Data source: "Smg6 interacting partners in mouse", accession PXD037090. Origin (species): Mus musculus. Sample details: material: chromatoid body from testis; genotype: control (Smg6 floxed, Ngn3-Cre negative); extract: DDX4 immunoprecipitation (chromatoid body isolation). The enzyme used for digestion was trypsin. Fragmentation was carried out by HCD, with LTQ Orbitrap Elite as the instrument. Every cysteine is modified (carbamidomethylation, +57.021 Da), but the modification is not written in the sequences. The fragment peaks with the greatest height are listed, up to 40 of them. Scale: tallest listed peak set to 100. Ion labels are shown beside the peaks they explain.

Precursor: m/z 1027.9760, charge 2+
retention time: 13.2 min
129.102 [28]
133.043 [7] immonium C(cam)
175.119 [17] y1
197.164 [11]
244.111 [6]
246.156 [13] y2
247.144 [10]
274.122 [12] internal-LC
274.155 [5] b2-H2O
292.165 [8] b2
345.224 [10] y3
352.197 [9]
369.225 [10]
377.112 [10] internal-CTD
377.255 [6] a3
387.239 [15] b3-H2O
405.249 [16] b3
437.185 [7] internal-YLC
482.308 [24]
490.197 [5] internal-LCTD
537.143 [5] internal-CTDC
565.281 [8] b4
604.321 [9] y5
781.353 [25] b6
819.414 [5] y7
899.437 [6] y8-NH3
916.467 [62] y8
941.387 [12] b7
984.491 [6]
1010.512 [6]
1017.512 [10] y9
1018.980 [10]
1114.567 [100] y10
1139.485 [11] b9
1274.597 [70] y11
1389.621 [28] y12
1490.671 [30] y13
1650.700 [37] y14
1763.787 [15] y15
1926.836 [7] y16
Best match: KYLCTDCPTPSQCVVAR
Match confidence: 99%
Alternative assignments: none
Mods: only the fixed ones | Elemental formula: C85H139N25O28S3 | Precursor error: -0.4 ppm | Bond coverage: 14 of 16 | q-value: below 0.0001 | Source protein: Piwi-like protein 1 (Piwil1, Q9JMB7) | Species: Mus musculus | Neutral mass: 2053.937 Da